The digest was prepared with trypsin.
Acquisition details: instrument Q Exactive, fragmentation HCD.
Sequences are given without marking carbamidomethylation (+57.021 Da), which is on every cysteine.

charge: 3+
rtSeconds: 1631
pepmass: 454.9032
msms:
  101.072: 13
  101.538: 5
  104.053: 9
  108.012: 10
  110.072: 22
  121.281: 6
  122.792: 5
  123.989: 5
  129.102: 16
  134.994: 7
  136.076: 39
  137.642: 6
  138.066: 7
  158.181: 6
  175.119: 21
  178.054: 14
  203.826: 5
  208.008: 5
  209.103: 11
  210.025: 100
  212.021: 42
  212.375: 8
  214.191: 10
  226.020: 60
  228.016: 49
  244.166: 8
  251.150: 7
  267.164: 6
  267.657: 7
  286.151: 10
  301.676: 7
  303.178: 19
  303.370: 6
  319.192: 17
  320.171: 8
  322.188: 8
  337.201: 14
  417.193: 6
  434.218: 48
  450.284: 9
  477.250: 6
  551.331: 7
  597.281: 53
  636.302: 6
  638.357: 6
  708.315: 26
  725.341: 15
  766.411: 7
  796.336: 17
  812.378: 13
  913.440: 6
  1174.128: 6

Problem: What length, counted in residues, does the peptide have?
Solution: It has 11 residues.

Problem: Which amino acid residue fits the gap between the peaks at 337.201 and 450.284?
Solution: The gap is 113.083, which matches leucine or isoleucine (L/I), residue mass 113.084.

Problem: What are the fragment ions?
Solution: 101.07 (immonium Q), 104.05 (immonium M), 110.07 (immonium H), 136.08 (immonium Y), 175.12 (y1), 209.10 (y3-NH3^2), 251.15 (internal HL), 267.16 (b5-H2O^2), 267.66 (b5-NH3^2), 286.15 (y2-NH3), 303.18 (y2), 319.19 (b3-H2O), 320.17 (b3-NH3), 322.19 (internal AHL), 337.20 (b3), 417.19 (y3-NH3), 434.22 (y3), 450.28 (b4), 551.33 (b5), 597.28 (y4), 638.36 (b6), 708.32 (y5-NH3), 725.34 (y5), 766.41 (b7), 812.38 (y6)

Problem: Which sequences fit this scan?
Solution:
* KAHLTSQYMQR (99%)

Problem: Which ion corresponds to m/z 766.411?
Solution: m/z 766.411 is labelled b7, which refers to the first 7 residues (KAHLTSQ), charge 1+.

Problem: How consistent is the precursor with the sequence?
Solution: m/z calculated: 454.9031. Resulting error: +0.3 ppm.

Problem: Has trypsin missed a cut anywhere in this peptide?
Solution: Yes: after K1 (1 in all).